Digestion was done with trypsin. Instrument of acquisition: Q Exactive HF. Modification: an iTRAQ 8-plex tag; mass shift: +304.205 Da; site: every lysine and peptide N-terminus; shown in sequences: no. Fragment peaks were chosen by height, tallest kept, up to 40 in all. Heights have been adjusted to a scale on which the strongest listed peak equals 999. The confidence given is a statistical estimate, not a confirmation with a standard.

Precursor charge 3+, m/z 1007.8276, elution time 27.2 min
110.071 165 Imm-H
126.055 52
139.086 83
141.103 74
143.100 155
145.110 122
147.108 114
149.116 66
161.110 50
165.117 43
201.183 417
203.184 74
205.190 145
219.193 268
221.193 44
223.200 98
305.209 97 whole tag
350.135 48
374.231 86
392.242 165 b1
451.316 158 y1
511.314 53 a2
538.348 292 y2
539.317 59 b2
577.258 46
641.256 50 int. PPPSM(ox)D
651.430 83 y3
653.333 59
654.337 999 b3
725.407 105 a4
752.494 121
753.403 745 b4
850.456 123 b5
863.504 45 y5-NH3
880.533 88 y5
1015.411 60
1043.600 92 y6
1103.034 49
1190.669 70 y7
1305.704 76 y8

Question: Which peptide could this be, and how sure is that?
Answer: {"SFDVPPPSM(ox)DEGHDFYQTISK": "99%"}

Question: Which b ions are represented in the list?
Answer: b1, b2, b3, b4 and b5.

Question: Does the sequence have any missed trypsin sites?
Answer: No missed cleavages.